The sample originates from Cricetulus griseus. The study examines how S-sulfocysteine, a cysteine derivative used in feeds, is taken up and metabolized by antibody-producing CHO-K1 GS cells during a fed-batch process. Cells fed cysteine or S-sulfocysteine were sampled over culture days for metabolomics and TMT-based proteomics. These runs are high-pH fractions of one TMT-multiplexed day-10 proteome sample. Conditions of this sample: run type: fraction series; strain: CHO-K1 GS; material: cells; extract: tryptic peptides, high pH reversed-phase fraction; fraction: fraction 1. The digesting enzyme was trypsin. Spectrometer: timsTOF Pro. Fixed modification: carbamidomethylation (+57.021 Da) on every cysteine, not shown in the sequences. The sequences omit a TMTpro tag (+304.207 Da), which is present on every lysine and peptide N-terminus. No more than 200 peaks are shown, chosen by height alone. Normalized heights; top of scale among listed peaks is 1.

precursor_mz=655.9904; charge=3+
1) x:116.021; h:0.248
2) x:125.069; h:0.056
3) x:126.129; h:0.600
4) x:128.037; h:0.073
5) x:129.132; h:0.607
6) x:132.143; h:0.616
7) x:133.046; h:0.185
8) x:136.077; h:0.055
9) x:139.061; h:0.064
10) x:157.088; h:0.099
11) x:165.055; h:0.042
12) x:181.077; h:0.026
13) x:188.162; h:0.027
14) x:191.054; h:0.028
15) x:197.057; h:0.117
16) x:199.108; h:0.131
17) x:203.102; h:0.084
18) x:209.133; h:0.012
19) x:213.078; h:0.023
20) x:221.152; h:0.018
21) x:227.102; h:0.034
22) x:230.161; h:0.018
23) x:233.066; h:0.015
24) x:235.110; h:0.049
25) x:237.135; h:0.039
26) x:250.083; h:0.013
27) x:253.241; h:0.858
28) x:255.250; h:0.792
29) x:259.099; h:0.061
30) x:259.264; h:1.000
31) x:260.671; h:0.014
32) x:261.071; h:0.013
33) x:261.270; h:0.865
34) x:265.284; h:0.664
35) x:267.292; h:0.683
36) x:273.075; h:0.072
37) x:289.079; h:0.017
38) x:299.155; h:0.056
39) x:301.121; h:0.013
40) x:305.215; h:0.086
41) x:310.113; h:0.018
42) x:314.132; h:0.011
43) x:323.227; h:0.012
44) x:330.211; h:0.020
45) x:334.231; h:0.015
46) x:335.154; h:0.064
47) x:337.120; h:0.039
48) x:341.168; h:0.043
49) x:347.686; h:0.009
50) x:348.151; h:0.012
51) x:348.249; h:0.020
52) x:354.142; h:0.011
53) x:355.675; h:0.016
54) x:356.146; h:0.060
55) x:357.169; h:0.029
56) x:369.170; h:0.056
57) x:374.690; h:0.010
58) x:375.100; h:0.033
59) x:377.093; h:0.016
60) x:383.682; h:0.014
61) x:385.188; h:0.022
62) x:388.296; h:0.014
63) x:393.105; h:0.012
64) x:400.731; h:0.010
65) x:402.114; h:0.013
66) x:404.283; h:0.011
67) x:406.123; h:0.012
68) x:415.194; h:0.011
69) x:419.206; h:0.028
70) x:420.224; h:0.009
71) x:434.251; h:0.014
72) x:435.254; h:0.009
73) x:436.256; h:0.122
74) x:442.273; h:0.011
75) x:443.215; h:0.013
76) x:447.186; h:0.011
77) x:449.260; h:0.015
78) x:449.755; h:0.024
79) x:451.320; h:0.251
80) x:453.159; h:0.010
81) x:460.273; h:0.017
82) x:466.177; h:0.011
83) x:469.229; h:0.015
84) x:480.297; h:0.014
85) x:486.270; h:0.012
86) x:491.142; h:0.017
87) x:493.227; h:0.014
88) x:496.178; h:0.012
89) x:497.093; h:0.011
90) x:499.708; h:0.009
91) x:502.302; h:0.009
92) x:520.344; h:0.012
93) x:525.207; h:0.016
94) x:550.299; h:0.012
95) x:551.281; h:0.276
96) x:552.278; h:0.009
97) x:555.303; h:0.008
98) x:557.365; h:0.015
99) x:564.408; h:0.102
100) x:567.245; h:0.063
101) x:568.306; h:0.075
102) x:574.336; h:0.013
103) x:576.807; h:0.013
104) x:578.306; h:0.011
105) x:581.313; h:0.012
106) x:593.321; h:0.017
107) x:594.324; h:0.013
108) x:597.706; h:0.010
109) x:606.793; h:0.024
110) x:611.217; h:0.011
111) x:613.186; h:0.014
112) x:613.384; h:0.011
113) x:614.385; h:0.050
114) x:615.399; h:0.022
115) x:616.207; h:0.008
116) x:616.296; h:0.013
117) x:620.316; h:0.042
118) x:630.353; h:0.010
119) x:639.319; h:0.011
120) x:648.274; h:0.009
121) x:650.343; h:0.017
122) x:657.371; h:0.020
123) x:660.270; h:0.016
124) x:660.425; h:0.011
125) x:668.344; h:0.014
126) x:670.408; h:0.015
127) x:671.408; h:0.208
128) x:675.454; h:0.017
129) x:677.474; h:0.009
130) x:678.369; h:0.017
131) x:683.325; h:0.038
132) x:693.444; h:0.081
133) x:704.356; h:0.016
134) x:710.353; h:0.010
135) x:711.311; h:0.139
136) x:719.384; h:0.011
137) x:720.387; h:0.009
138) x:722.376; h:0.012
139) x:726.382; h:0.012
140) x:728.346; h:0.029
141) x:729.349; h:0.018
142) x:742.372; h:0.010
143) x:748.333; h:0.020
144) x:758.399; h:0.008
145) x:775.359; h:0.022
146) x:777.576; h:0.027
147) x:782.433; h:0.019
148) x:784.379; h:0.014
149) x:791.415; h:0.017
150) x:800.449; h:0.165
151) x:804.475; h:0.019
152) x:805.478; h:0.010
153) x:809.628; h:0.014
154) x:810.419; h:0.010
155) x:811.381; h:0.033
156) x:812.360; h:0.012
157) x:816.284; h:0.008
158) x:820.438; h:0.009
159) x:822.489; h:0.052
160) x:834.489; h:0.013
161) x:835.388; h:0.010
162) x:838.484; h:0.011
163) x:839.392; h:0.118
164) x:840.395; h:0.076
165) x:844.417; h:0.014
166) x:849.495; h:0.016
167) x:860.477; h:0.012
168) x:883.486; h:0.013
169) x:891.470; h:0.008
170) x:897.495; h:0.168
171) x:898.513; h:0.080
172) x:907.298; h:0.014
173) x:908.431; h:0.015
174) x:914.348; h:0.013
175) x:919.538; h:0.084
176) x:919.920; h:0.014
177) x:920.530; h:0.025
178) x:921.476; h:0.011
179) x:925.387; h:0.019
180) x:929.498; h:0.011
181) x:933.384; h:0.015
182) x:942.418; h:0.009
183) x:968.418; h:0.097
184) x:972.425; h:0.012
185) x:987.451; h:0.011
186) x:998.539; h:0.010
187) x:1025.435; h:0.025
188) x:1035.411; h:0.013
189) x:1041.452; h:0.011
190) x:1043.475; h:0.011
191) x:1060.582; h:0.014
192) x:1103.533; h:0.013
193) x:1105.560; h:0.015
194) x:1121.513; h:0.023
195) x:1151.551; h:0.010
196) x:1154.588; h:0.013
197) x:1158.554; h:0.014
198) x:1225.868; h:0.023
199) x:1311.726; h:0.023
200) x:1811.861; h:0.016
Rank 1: MDCQETPEGYK, high
Molecular formula: C71[13C]14H134N16[15N]4O28S2; Theoretical neutral mass: 1964.9469 Da; Mass error: +1.3 ppm; Backbone bonds with an ion: 9 of 10; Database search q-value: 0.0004; Residues the ladder does not order: Q4-E5
Ion assignments:
- reporter ion, 126.13
- reporter ion, 129.13
- reporter ion, 132.14
- Imm-Y, 136.08
- intact tag, 305.22
- y4(2+), 400.73
- b1, 436.26
- y5(2+), 449.26
- y1, 451.32
- b2, 551.28
- y7-18(2+), 555.30
- y2, 614.39
- y3, 671.41
- a3, 683.33
- b3, 711.31
- y4-18, 782.43
- y4, 800.45
- y5, 897.50
- b5, 968.42
- y6, 998.54